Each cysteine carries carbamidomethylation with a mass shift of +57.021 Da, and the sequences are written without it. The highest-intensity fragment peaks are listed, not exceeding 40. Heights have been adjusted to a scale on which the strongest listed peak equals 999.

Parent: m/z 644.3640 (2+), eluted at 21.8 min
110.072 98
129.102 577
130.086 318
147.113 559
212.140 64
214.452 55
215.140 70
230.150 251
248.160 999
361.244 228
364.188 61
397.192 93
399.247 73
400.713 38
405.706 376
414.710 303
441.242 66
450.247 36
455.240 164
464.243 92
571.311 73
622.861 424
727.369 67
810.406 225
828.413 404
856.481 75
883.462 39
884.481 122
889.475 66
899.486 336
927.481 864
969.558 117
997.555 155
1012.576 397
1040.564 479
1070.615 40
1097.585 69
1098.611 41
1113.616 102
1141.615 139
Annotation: {"y(1) +K": 147.113, "y(2) +T": 248.160, "y(3) +I": 361.244, "y(8)": 889.475, "b(3) +K[Carbamyl]AR": 399.247, "b(6) +PCA": 727.369, "b(6)++": 364.188, "b(7) +T": 828.413, "b(7)++": 414.710, "b(8) +V": 927.481, "b(8)++": 464.243, "b(9) +I": 1040.564, "b(10) +T": 1141.615, "b(10)++": 571.311, "y(1)-H2O": 129.102, "y(1)-NH3": 130.086, "y(2)-H2O": 230.150, "y(10)-H2O": 1098.611, "b(7)-H2O": 810.406, "b(7)-H2O++": 405.706, "b(8)-H2O++": 455.240, "a(8)": 899.486, "a(9)": 1012.576, "a(10)": 1113.616, "internal IT": 215.140}
Possible sequences:
1) K[Carbamyl]ARPCATVITK [90%]
Modified residues: carbamylation on K1; Formula: C54H98N18O16S; Intensity explained: 83%; Protein's organism: Dreissena polymorpha; Precursor neutral mass: 1286.713 Da; Stretches of unproven order: K1-R3, P4-A6

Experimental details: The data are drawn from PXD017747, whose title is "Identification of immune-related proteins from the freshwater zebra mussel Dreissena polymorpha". Sample source (organism): Dreissena polymorpha. The proteins had been digested by trypsin. Mass spectrometer used: Q Exactive HF.